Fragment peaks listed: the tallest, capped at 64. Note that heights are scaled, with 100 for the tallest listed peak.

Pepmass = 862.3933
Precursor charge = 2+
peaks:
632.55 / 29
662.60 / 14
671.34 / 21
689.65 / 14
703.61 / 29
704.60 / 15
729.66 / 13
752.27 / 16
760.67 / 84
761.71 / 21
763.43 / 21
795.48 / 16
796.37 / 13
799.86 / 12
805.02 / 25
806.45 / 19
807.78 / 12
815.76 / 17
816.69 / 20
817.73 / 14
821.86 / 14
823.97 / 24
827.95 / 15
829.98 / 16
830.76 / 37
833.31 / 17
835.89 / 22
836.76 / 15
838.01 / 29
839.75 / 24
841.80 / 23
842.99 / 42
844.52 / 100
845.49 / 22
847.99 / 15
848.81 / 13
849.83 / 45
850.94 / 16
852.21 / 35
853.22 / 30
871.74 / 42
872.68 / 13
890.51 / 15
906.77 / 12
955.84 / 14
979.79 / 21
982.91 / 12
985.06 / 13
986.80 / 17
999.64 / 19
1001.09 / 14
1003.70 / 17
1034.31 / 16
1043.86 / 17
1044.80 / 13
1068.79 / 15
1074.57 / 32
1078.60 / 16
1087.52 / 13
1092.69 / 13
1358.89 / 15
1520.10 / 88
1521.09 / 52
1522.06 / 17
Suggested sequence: EQQDDEYLASLAADR (probable)
Chemical formula: C71H110N20O30 | Monoisotopic mass: 1722.7697 Da | Precursor mass error: +1.4 ppm | Cleavages seen: 4 of 14 | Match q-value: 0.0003 | Taxon: Selaginella moellendorffii | Residues the ladder does not order: E1-E6, S10-R15
Matched peaks:
632.55 → y6
703.61 → y7
704.60 → y7 isotope
816.69 → y8
890.51 → b7-H2O
979.79 → y9
1074.57 → b9-H2O
1092.69 → b9

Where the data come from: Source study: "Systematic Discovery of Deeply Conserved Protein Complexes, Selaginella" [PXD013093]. The biological source of the sample is Selaginella moellendorffii. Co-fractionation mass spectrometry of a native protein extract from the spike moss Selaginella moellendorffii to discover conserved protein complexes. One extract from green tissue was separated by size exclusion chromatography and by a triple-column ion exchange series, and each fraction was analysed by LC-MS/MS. Native extract in Tris/NaCl/NP40 buffer; SEC or triple-column ion exchange (PolyWax, PolyWax, PolyCAT) HPLC fractionation; SP3 or ultrafiltration buffer exchange, reduction/alkylation, trypsin digest, C18 desalting; 75 min data-dependent LC-MS/MS on Orbitrap Fusion/Lumos. The proteins had been digested by trypsin. Acquired on Orbitrap Fusion Lumos. Fragment tolerance: 0.5 m/z.